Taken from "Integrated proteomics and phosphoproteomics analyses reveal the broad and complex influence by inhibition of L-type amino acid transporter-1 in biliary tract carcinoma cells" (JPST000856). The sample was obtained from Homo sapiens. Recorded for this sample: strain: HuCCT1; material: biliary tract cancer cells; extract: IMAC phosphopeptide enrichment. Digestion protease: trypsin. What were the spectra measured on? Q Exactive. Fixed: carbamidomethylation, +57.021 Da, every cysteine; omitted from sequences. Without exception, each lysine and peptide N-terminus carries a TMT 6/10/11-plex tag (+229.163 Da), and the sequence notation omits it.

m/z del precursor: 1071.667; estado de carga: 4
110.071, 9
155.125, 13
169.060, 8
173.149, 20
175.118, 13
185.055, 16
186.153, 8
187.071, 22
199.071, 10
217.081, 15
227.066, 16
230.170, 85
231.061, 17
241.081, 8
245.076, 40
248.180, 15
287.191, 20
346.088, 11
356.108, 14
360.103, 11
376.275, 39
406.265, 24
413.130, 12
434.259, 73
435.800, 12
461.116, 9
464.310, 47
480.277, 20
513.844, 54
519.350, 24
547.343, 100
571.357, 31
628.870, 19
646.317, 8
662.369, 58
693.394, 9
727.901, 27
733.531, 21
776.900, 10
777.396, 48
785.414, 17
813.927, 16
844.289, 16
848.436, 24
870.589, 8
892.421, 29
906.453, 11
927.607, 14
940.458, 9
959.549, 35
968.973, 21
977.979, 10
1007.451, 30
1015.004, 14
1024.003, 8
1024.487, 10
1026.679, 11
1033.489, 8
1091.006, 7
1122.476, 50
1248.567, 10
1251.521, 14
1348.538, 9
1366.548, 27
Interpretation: GFINDDDDEDEGEEDEGS[Phospho]DS[Phospho]GDS[Phospho]EDDVGHKK
ID confidence: 25%
Competing matches: none of these (prob. 75%)
Measured neutral mass: 4282.639 Da
Labelled peaks:
  547.343 b3
  230.170 tag ion
  434.259 b2
  513.844 y5(2+)
  464.310 y4(2+)
  245.076 internal DE
  376.275 y1
  571.357 y6(2+)
  727.901 y9-H3PO4(2+)
  519.350 a3
  406.265 a2
  187.071 internal EG
  733.531 y2
  287.191 b1
  628.870 y7(2+)
  785.414 y10-H3PO4(2+)
  231.061 internal DD
  227.066 internal DE-H2O
  813.927 y11-H3PO4(2+)
  217.081 internal DE-CO
  927.607 y4
  435.800 y3(2+)
  360.103 internal DDE
  1026.679 y5
  346.088 internal DDD
  461.116 internal DDDD
  693.394 y8(2+)
  1348.538 b10-NH3
  110.071 H immonium
  169.060 internal EG-H2O
  870.589 y3